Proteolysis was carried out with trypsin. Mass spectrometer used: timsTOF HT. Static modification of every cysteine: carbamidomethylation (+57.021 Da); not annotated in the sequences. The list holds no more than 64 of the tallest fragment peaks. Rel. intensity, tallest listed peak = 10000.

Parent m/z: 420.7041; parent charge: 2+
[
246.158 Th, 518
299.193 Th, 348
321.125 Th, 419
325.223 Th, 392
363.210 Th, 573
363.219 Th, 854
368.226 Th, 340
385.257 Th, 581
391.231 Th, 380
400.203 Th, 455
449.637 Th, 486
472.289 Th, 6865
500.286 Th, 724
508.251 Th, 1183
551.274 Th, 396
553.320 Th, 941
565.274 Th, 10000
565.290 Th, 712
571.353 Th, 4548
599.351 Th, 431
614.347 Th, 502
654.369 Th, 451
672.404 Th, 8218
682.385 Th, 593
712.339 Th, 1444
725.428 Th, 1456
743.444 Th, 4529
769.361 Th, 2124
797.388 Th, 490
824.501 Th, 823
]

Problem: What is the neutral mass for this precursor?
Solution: The neutral mass is 839.394 Da, from (m/z − 1.00728) × 2.

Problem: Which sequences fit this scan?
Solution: AGFGFDAR, probability 99%

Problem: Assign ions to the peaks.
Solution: 246.158 [y2] | 508.251 [y4] | 565.274 [y5] | 712.339 [y6] | 769.361 [y7]

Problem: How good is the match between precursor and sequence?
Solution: That is an error of +1.2 ppm, since the calculated m/z is 420.7036.

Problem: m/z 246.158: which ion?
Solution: The peak at m/z 246.158 is the ion y2, which here means the last 2 residues (AR), charge 1+.

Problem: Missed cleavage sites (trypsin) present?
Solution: No, none.